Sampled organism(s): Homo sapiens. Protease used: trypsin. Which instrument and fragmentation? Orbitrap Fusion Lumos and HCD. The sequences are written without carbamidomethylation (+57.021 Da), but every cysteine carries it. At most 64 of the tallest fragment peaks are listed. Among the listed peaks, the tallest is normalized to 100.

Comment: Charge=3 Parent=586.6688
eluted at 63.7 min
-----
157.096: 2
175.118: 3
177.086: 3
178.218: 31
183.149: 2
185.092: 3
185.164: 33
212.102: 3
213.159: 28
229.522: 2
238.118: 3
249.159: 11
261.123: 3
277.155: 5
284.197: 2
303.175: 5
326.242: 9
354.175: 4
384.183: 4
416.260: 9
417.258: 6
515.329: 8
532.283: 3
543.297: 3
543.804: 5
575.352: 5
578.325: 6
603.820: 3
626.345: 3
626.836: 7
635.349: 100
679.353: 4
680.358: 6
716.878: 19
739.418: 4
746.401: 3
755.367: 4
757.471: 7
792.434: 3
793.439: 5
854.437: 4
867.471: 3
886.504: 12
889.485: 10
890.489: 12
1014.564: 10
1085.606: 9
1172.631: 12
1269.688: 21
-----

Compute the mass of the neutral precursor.
Neutral mass: 1756.985 Da; formula: (m/z − 1.00728) × 3.

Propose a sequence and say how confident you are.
{"LVLYPSAQEK[GG]VLQR": 0.99}

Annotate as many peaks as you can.
175.12: y1 | 303.18: y2 | 416.26: y3 | 515.33: y4 | 757.47: y5 | 886.50: y6 | 1014.56: y7 | 1085.61: y8 | 543.30: y8(2+) | 1172.63: y9 | 1269.69: y10 | 635.35: y10(2+) | 716.88: y11(2+) | 213.16: b2 | 326.24: b3 | 792.43: b13(2+) | 626.35: y10-H2O(2+) | 626.84: y10-NH3(2+) | 185.16: a2 | 157.10: int(PS-CO) | 185.09: int(PS) | 249.16: int(LY-CO) | 261.12: int(YP) | 277.16: int(LY) | 755.37: int(PSAQEK[GG])